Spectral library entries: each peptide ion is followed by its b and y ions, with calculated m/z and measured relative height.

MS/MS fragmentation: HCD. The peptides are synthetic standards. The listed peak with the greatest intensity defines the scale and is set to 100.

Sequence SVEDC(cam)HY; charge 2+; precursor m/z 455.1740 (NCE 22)
187.108;53 "b2"
316.150;4 "b3"
319.140;5 "y2"
362.124;4 "y5++"
411.658;5 "y6++"
431.177;2 "b4"
479.171;9 "y3"
594.198;20 "y4"
723.240;100 "y5"
822.309;3 "y6"

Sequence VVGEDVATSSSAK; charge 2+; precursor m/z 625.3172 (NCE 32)
147.113;5 "y1"
199.144;33 "b2"
218.150;3 "y2"
256.166;8 "b3"
305.182;5 "y3"
385.208;2 "b4"
392.214;5 "y4"
479.246;9 "y5"
500.235;5 "b5"
575.783;3 "y12++"
580.294;18 "y6"
651.331;30 "y7"
750.399;12 "y8"
865.426;23 "y9"
994.469;7 "y10"
1051.490;100 "y11"
1150.559;7 "y12"

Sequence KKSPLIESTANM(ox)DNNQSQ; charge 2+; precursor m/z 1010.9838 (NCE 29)
147.076;37 "y1"
234.108;47 "y2"
257.197;56 "b2"
344.229;62 "b3"
362.167;26 "y3"
476.210;21 "y4"
554.366;44 "b5"
590.253;26 "y5"
667.450;100 "b6"
705.280;7 "y6"
716.361;8 "b13++"
773.383;17 "b14++"
796.493;73 "b7"
830.404;58 "b15++"
852.315;10 "y7"
883.525;27 "b8"
894.433;93 "b16++"
937.949;69 "b17++"
946.936;11 "y17++"
966.358;20 "y8"
984.572;24 "b9"
1037.395;8 "y9"
1055.609;40 "b10"
1138.443;8 "y10"
1169.652;29 "b11"
1225.475;10 "y11"
1354.518;6 "y12"
1431.715;13 "b13"

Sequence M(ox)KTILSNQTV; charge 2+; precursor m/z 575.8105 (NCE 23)
118.086;5 "y1"
219.134;54 "y2"
276.138;14 "b2"
347.193;9 "y3"
377.185;6 "b3"
402.718;7 "b7++"
461.235;10 "y4"
466.747;50 "b8++"
490.269;23 "b4"
517.271;100 "b9++"
548.267;24 "y5"
603.353;57 "b5"
661.352;14 "y6"
690.385;18 "b6"
774.436;2 "y7"
804.428;17 "b7"
875.483;5 "y8"
932.487;50 "b8"
1033.535;4 "b9"

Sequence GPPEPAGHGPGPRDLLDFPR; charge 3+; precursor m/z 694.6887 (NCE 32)
155.081;37 "b2"
175.119;5 "y1"
252.134;11 "b3"
272.172;3 "y2"
381.177;15 "b4"
419.240;31 "y3"
670.359;4 "y12++"
767.400;3 "y14++"
802.918;5 "y15++"
832.413;4 "b17++"
851.445;99 "y16++"
897.421;4 "b10"
915.966;12 "y17++"
964.492;100 "y18++"

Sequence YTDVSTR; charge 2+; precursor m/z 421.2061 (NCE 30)
175.119;53 "y1"
265.118;17 "b2"
363.199;27 "y3"
462.267;40 "y4"
577.294;100 "y5"
678.342;96 "y6"

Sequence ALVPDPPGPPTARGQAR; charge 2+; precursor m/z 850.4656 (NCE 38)
175.119;4 "y1"
185.128;4 "b2"
284.197;1 "b3"
431.236;1 "y4"
477.267;2 "y9++"
505.778;3 "y10++"
554.305;12 "y11++"
602.831;100 "y12++"
953.528;1 "y9"
1010.549;1 "y10"
1107.602;1 "y11"
1204.655;2 "y12"

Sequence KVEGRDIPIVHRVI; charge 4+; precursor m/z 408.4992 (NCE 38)
132.102;4 "y1"
228.171;1 "b2"
262.669;19 "y4++"
312.203;5 "y5++"
343.185;34 "b6++"
387.271;21 "y3"
399.727;21 "b7++"
417.271;3 "y7++"
448.253;7 "b8++"
524.330;100 "y4"
623.399;65 "y5"
637.888;5 "y11++"
685.363;8 "b6"
702.410;7 "y12++"
736.483;12 "y6"
798.447;4 "b7"
833.536;10 "y7"

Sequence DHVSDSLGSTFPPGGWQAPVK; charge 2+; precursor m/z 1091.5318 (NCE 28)
147.113;3 "y1"
253.093;24 "b2"
343.234;23 "y3"
352.162;33 "b3"
414.271;12 "y4"
439.194;4 "b4"
554.221;14 "b5"
641.253;11 "b6"
754.337;13 "b7"
811.358;17 "b8"
898.390;6 "b9"
939.505;7 "y9"
999.438;5 "b10"
1036.557;100 "y10"
1146.506;38 "b11"
1183.626;12 "y11"
1284.674;6 "y12"
1371.706;6 "y13"
1428.727;18 "y14"
1929.970;4 "y19"

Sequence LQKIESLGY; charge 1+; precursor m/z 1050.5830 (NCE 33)
182.081;2 "y1"
239.103;5 "y2"
242.150;93 "b2"
352.187;3 "y3"
370.245;35 "b3"
439.219;2 "y4"
483.329;100 "b4"
612.372;47 "b5"
699.404;40 "b6"
809.440;30 "y7"
812.488;32 "b7"
869.509;10 "b8"
937.499;4 "y8"